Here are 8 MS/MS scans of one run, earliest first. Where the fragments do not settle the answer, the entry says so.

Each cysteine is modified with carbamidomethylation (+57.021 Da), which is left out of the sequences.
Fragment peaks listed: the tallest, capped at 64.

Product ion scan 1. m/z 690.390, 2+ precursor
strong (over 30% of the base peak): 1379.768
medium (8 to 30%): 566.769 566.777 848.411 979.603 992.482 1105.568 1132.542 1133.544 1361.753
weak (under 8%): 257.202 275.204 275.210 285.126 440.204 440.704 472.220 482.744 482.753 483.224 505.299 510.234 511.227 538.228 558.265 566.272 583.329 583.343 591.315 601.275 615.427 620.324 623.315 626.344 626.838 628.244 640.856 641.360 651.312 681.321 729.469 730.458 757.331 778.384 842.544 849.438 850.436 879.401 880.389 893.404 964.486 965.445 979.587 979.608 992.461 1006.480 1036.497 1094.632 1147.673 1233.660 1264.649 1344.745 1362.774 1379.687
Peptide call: VDADHINNLIKK
Certainty: 0.99
Close rivals: none
Mods: none
Calculated monoisotopic mass: 1378.7569 Da
Share of listed intensity explained: 56%
Cleavages seen: 11 of 11
Protein's organism: Chryseobacterium nematophagum
Measured neutral mass: 1378.765 Da
Ions assigned: precursor 1379.768; y8 979.603; b9 992.482; b10 1105.568; y7 842.544; y10^2+ 583.343; y6 729.469; b5 538.228; y9 1094.632; b6 651.312; y11^2+ iso1 641.360; a6 623.315; y11^2+ 640.856; b8 879.401; a9 964.486; y10-H2O 1147.673; y5 615.427; y2 275.210; b11 1233.660; a5 510.234; b8^2+ 440.204

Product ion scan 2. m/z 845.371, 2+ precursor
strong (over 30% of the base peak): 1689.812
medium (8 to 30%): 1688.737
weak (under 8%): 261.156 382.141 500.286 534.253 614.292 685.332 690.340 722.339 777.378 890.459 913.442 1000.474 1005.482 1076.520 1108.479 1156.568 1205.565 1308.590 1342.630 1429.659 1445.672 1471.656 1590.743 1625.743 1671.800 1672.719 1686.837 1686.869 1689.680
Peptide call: M[Oxidation]AYSLSM[Oxidation]MENPQQK
Certainty: 0.45
Close rivals: M[Oxidation]AYSLSMM[Oxidation]ENPQQK (prob. 0.45)
Too few site-determining ions to place the modification firmly.
Measured neutral mass: 1688.727 Da
Ions assigned (first sequence): y9 1108.479; y4 500.286; y12 1471.656; b3 382.141; y11 1308.590

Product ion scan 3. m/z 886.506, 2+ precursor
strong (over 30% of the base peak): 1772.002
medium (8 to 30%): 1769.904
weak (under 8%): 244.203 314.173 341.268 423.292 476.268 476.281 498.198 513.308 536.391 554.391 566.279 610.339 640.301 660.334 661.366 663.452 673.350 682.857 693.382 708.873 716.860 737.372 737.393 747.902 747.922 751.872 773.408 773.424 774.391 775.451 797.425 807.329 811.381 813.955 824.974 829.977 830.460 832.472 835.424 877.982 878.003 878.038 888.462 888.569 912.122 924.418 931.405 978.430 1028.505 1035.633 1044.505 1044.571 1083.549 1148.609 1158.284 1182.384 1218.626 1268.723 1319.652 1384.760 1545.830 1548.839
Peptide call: ILIITHTKDNFSIEK
Certainty: 0.90
Close rivals: none
Mods: none
Calculated monoisotopic mass: 1770.9880 Da
Share of listed intensity explained: 49%
Cleavages seen: 5 of 14
Measured neutral mass: 1770.997 Da
Ions assigned: precursor 1772.002; y13 1545.830; y13^2+ 773.424; precursor-NH3^2+ 877.982; b9 1035.633; b5 554.391; y6 737.393; y11 1319.652; y10 1218.626; y11^2+ 660.334; y4 476.268

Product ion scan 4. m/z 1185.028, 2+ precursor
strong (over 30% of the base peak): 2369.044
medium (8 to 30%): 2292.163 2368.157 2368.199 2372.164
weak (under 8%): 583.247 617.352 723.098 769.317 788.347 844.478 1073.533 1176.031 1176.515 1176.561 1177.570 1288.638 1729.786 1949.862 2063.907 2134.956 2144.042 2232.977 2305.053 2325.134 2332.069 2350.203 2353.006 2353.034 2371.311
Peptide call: AYANYGFM[Oxidation]M[Oxidation]GGTNDNLEEVLK
Certainty: 0.90
Close rivals: none
Mods: oxidation on M8 and oxidation on M9
Calculated monoisotopic mass: 2368.0351 Da
Share of listed intensity explained: 59%
Cleavages seen: 8 of 20
Measured neutral mass: 2368.041 Da
Ions assigned: precursor 2369.044; y17 1949.862; y19 2134.956; precursor-NH3^2+ 1176.515; precursor-H2O^2+ 1176.031; y18 2063.907; y7 844.478; y12 1288.638; b5 583.247; y5 617.352; y15 1729.786

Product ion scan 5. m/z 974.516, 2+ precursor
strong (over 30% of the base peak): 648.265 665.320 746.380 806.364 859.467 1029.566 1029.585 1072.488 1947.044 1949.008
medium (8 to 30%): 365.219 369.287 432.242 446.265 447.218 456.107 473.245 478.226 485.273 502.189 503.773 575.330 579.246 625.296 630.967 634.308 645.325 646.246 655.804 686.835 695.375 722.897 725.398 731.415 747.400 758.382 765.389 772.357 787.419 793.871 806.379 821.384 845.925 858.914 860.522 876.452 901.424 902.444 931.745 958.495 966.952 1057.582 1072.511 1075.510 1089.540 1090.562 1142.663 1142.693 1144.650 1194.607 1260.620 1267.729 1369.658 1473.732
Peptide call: SNVYDNILGLIGNTPMVK
Certainty: 0.90
Close rivals: none
Mods: none
Calculated monoisotopic mass: 1947.0135 Da
Share of listed intensity explained: 22%
Cleavages seen: 6 of 17
Measured neutral mass: 1947.017 Da
Ions assigned: y8 859.467; y7 746.380; y10 1029.585; b7 806.364; b8-H2O 901.424; y11 1142.663; b10 1089.540; b10-NH3 1072.511; y5 575.330; b5 579.246

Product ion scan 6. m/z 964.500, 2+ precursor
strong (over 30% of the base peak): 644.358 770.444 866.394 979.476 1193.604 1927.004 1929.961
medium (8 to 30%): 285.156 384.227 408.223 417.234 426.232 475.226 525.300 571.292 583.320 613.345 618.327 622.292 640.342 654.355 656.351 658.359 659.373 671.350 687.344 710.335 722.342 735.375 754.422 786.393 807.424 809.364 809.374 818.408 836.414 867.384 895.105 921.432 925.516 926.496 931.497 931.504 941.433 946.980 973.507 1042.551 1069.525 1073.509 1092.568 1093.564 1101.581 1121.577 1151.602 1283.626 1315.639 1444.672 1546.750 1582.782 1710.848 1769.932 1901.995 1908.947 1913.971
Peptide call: FLTEMLTILGSDDITMK
Certainty: 0.90
Close rivals: none
Mods: none
Calculated monoisotopic mass: 1926.9682 Da
Share of listed intensity explained: 25%
Cleavages seen: 7 of 16
Protein's organism: Chryseobacterium nematophagum
Measured neutral mass: 1926.985 Da
Ions assigned: y8 866.394; y11 1193.604; y9 979.476; b6 735.375; b7-H2O 818.408; b8-H2O 931.497; y7 809.374; y10 1092.568; y6 722.342; b5 622.292; b7 836.414; internal-LTEM 475.226

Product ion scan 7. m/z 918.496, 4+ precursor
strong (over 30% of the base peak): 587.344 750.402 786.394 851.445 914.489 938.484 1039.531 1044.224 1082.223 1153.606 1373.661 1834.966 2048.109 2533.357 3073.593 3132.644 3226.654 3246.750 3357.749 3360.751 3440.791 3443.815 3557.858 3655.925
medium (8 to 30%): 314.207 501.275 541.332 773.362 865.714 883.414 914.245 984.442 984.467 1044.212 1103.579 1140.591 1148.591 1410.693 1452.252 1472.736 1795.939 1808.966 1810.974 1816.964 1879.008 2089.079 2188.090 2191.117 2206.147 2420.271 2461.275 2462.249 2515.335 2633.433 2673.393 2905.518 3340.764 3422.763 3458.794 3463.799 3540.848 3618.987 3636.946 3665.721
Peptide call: IVTLNGGITEIVSALGHEKDIVGTDVTSTYPETLK
Certainty: 0.90
Close rivals: none
Mods: none
Calculated monoisotopic mass: 3669.9353 Da
Share of listed intensity explained: 52%
Cleavages seen: 16 of 34
Protein's organism: Chryseobacterium nematophagum
Measured neutral mass: 3669.955 Da
Ions assigned: y32 3357.749; y8 938.484; y9 1039.531; y33-H2O 3440.791; y6 750.402; y33^3+ 1153.606; y34 3557.858; y31^3+ 1082.223; y29 3073.593; y5 587.344; precursor-NH3^4+ iso1 914.489; b25 2533.357; b20 2048.109; y31-H2O 3226.654; y7 851.445; y33 3458.794; y30^3+ 1044.212; y27^2+ 1452.252; b25-H2O 2515.335; b3 314.207; y32-NH3 3340.764; precursor-NH3^4+ 914.245; y25 2673.393; y23 2461.275; y34-NH3 3540.848; b5 541.332

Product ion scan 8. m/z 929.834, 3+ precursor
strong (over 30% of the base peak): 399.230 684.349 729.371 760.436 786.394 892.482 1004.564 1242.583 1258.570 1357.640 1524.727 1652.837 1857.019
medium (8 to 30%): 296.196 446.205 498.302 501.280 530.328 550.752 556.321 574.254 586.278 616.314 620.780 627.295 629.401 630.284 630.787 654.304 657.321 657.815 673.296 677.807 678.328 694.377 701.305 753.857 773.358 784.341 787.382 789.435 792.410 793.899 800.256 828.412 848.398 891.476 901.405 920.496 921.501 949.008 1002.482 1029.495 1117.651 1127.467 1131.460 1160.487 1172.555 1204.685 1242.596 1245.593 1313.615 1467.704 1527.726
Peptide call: IIDIDDEDESLVILSLLMMVLLER
Certainty: 0.90
Close rivals: none
Mods: none
Calculated monoisotopic mass: 2786.4697 Da
Share of listed intensity explained: 26%
Cleavages seen: 9 of 23
Measured neutral mass: 2786.480 Da
Ions assigned: b12 1357.640; b11 1258.570; b15-H2O 1652.837; y6 760.436; y8 1004.564; y3-H2O 399.230; y9 1117.651; y4 530.328; y7 891.476; y10 1204.685; b10-H2O 1127.467; y5 629.401

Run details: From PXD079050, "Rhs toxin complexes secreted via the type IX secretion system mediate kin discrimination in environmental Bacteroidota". Organism(s): Chryseobacterium nematophagum. Recorded for this sample: material: culture supernatant (secreted proteins); time: overnight culture; extract: TCA precipitation. Digestion protease: trypsin. Spectrometer: timsTOF HT.